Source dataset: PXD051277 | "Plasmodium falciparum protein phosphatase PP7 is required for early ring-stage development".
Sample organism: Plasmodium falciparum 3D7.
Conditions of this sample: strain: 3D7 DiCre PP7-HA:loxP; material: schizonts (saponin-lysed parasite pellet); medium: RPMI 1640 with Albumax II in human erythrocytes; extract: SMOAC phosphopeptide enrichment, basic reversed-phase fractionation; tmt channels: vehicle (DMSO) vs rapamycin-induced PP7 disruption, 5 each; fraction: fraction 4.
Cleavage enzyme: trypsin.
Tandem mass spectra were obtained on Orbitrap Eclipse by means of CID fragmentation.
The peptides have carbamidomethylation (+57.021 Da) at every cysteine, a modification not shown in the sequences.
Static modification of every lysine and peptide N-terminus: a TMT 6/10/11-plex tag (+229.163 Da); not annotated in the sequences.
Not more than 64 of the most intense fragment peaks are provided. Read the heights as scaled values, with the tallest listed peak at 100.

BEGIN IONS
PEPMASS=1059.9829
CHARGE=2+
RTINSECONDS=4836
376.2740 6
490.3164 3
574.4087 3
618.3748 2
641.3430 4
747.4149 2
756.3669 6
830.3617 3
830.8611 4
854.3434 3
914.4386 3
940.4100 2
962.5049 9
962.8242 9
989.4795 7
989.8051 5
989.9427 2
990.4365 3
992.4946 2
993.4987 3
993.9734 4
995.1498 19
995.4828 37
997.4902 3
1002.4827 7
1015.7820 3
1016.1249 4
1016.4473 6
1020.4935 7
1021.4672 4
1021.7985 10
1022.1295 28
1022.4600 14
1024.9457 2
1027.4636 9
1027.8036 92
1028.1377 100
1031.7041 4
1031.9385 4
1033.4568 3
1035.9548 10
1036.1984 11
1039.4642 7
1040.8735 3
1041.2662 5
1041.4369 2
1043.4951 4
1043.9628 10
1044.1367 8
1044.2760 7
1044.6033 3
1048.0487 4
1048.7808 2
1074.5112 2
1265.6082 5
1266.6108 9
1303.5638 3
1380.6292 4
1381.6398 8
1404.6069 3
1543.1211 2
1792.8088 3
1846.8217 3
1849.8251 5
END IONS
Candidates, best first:
1. S[Phospho]LNDDCLNMEQNK - 90%
Modified residues: phosphorylation on S1; Formula: C77[13C]8H142N21[15N]2O33PS2; Monoisotopic mass: 2117.9529 Da; Precursor error: -0.8 ppm; Backbone bonds with an ion: 7 of 12; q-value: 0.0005; Source protein: Uncharacterized protein (PF3D7_1019700, Q8IJK5); Protein's organism: Plasmodium falciparum
Peak assignments: y1 = 376.2740, b5-98 = 756.3669, y8 = 1265.6082, y9 = 1380.6292, b4-98 = 641.3430, b5 = 854.3434, y2 = 490.3164, y6 M+1 = 993.4987, y3 = 618.3748, y6 = 992.4946, y4 = 747.4149